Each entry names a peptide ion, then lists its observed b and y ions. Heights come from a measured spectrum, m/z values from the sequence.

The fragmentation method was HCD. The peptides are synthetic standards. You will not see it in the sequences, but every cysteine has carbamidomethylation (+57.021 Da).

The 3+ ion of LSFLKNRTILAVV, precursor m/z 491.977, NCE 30
118.086	69	y_1+
201.123	11	b_2+
217.155	9	y_2+
348.192	10	b_3+
461.276	4	b_4+
480.785	6	b_8++
537.327	21	b_9++
593.869	25	b_10++
629.388	100	b_11++
678.922	20	b_12++
960.562	2	b_8+
1073.647	3	b_9+
1257.768	8	b_11+

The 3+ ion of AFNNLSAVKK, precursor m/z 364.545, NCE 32
147.113	100	y_1+
219.113	19	b_2+
223.160	3	y_4++
266.676	6	y_5++
275.208	53	y_2+
333.156	4	b_3+
374.276	18	y_3+
437.261	4	y_8++
445.313	28	y_4+
447.199	8	b_4+
532.345	76	y_5+
560.283	8	b_5+
645.429	19	y_6+
759.472	16	y_7+
873.515	5	y_8+

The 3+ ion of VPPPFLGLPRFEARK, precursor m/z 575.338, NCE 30
147.113	1	y_1+
197.128	16	b_2+
294.181	1	b_3+
303.214	1	y_2+
374.251	4	y_3+
452.262	1	y_7++
508.804	1	y_8++
537.314	2	y_9++
537.827	1	b_10++
593.856	2	y_10++
650.362	1	y_5+
651.386	1	b_6+
667.391	3	y_11++
708.408	1	b_7+
715.917	27	y_12++
764.443	100	y_13++
812.970	5	y_14++
903.516	1	y_7+

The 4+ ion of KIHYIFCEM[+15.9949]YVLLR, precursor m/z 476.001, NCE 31
175.119	19	y_1+
190.126	1	b_3++
201.147	2	y_3++
219.136	1	b_5+++
242.186	1	b_2+
250.681	1	y_4++
271.658	1	b_4++
288.203	16	y_2+
328.200	2	b_5++
332.213	1	y_5++
364.516	1	b_8+++
379.245	9	b_3+
401.287	100	y_3+
401.734	4	b_6++
405.731	1	y_6++
413.528	5	b_9+++
470.252	2	y_7++
481.749	18	b_7++
500.355	40	y_4+
542.309	6	b_4+
546.271	25	b_8++
619.788	22	b_9++
655.393	5	b_5+
663.419	29	y_5+
701.320	2	b_10++
802.461	5	b_6+
810.454	2	y_6+
962.492	3	b_7+
1091.534	4	b_8+
1238.570	2	b_9+

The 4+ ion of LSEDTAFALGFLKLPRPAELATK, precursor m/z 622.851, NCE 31
147.113	8	y_1+
201.123	64	b_2+
248.160	9	y_2+
319.198	2	y_3+
330.166	7	b_3+
432.282	5	y_4+
445.193	4	b_4+
491.788	5	y_9++
514.312	7	y_14+++
548.330	10	y_10++
552.007	10	y_15+++
575.686	16	y_16+++
612.377	9	y_11++
624.708	31	y_17+++
648.387	27	y_18+++
668.919	10	y_12++
682.070	23	y_19+++
720.412	44	y_20+++
729.414	3	y_7+
742.453	15	y_13++
763.426	100	y_21+++
770.964	78	y_14++
792.437	2	y_22+++
827.506	53	y_15++
863.025	56	y_16++
936.559	41	y_17++
972.077	14	y_18++
982.568	6	y_9+
1022.601	5	y_19++
1095.652	2	y_10+
1223.747	2	y_11+

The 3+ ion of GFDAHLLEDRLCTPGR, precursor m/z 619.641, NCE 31
175.119	5	y_1+
205.097	13	b_2+
320.124	26	b_3+
329.193	6	y_3+
391.161	2	b_4+
430.232	23	y_7++
430.241	23	y_4+
487.745	27	y_8++
528.220	13	b_5+
552.267	17	y_9++
590.271	5	y_5+
608.809	77	y_10++
641.304	12	b_6+
665.351	100	y_11++
703.356	5	y_6+
733.880	64	y_12++
754.388	6	b_7+
769.399	27	y_13++
826.912	50	y_14++
859.457	2	y_7+
883.431	4	b_8+
998.458	2	b_9+

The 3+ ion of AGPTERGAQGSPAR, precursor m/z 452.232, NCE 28
129.066	11	b_2+
172.108	4	y_3++
175.119	3	y_1+
215.624	1	y_4++
226.119	1	b_3+
244.135	1	y_5++
246.156	1	y_2+
306.659	2	b_6++
308.164	2	y_6++
327.166	1	b_4+
335.169	2	b_7++
343.209	16	y_3+
343.683	3	y_7++
370.688	7	b_8++
372.193	1	y_8++
430.241	4	y_4+
434.717	1	b_9++
450.244	7	y_9++
463.228	1	b_10++
487.262	27	y_5+
506.744	1	b_11++
514.765	33	y_10++
565.289	100	y_11++
612.310	3	b_6+
613.815	70	y_12++
615.321	6	y_6+
642.326	37	y_13++
669.331	2	b_7+
740.369	4	b_8+
743.379	1	y_8+
868.427	1	b_9+
925.449	1	b_10+

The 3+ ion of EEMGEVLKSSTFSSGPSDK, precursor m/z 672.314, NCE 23
147.113	4	y_1+
259.092	38	b_2+
262.140	2	y_2+
295.643	1	y_6++
339.159	9	y_7++
390.133	5	b_3+
412.693	18	y_8++
446.225	10	y_4+
447.154	1	b_4+
463.217	9	y_9++
503.246	30	y_5+
550.249	4	y_11++
576.197	3	b_5+
590.278	47	y_6+
596.282	4	b_11++
614.296	31	y_12++
670.838	62	y_13++
675.265	4	b_6+
677.310	100	y_7+
720.372	63	y_14++
784.894	20	y_15++
788.349	5	b_7+
813.404	97	y_16++
824.378	50	y_8+
878.925	85	y_17++
916.444	1	b_8+
925.426	19	y_9+
934.915	2	b_18++
943.446	5	y_18++
1012.458	6	y_10+
1090.509	2	b_10+
1099.490	11	y_11+
1191.556	2	b_11+
1227.585	2	y_12+

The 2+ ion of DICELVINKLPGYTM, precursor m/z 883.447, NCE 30
150.058	7	y_1+
229.118	11	b_2+
251.106	24	y_2+
389.149	20	b_3+
414.169	4	y_3+
518.192	47	b_4+
568.244	100	y_5+
599.829	1	b_10++
631.276	36	b_5+
681.328	10	y_6+
730.344	27	b_6+
809.423	5	y_7+
843.428	8	b_7+
923.466	9	y_8+
957.471	2	b_8+
1036.550	10	y_9+
1085.566	2	b_9+
1135.618	5	y_10+
1198.650	21	b_10+
1248.702	2	y_11+
1352.724	2	b_12+
1377.745	1	y_12+
1515.788	1	b_13+

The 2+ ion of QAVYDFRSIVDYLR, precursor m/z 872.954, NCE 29
175.119	21	y_1+
200.103	7	b_2+
288.203	2	y_2+
299.171	8	b_3+
451.266	79	y_3+
511.293	1	y_8++
566.293	3	y_4+
577.262	3	b_5+
584.827	100	y_9++
590.311	1	b_10++
642.341	4	y_10++
647.825	2	b_11++
665.362	3	y_5+
723.872	2	y_11++
729.357	1	b_12++
773.407	3	y_12++
778.446	2	y_6+
785.899	1	b_13++
808.925	2	y_13++
865.478	9	y_7+
880.431	4	b_7+
1080.547	1	b_9+
1168.647	3	y_9+
1179.616	2	b_10+
1294.643	38	b_11+
1570.790	5	b_13+

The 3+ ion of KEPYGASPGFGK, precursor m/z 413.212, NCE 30
147.113	10	y_1+
204.134	24	y_2+
253.142	72	y_5++
258.145	12	b_2+
296.658	8	y_6++
351.203	19	y_3+
355.198	7	b_3+
367.179	1	b_7++
408.224	51	y_4+
505.277	100	y_5+
518.261	6	b_4+
575.282	45	b_5+
592.309	24	y_6+
646.320	38	b_6+
663.346	2	y_7+
720.367	5	y_8+
733.352	5	b_7+

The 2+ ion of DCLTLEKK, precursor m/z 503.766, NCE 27
147.113	17	y_1+
275.208	39	y_2+
276.065	84	b_2+
366.237	2	y_6++
389.149	12	b_3+
404.250	12	y_3+
446.252	72	y_7++
490.197	13	b_4+
517.334	23	y_4+
603.281	3	b_5+
618.382	88	y_5+
731.466	100	y_6+
732.323	8	b_6+
860.418	1	b_7+
891.497	2	y_7+

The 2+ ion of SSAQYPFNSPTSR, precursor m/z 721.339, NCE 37
175.071	14	b_2+
175.119	7	y_1+
246.108	7	b_3+
262.151	3	y_2+
374.167	12	b_4+
453.227	6	y_8++
460.251	13	y_4+
534.759	1	y_9++
537.230	4	b_5+
547.283	11	y_5+
634.283	1	b_6+
661.326	11	y_6+
808.395	9	y_7+
905.448	100	y_8+
1068.511	19	y_9+
1180.527	1	b_11+
1196.569	2	y_10+
1267.607	1	y_11+